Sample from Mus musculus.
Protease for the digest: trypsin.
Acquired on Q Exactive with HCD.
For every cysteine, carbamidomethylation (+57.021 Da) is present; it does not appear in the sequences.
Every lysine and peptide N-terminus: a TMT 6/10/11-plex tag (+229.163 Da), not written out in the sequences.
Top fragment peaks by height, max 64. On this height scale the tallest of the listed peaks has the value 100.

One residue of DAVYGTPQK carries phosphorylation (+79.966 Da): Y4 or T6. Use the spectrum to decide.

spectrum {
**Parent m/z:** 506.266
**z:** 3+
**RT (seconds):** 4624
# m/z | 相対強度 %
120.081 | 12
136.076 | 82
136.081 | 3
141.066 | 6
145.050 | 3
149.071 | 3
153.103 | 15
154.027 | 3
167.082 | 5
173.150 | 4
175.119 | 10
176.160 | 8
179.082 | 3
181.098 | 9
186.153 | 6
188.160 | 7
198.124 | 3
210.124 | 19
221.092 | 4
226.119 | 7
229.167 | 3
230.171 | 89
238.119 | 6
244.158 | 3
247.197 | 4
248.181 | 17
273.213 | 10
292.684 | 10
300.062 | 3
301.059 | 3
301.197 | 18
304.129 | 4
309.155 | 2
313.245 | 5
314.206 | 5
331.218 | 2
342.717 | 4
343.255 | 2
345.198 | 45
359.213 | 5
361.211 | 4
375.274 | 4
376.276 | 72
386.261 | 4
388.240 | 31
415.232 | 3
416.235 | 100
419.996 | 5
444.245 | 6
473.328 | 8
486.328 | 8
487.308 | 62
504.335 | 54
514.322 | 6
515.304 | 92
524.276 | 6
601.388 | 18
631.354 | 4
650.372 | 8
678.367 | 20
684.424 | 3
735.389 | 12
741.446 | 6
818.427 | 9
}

The site of modification is T6; the peptide is DAVYGT(+79.97)PQK. b4 at 678.367 and b5 at 735.389 can be explained by T6 but not by Y4.

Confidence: confident
Marked peaks:
136.076	immonium Y
198.124	int. PQ-28
221.092	int. YG
226.119	int. PQ
230.171	intact tag
244.158	y2-17^2
292.684	y3-17^2
301.197	y3^2
342.717	y4-98^2
345.198	b1
376.276	y1
388.240	a2
416.235	b2
486.328	y2-18
487.308	a3
504.335	y2
515.304	b3
601.388	y3
650.372	a4
678.367	b4
684.424	y4-98
735.389	b5
741.446	y5-98
818.427	b6-98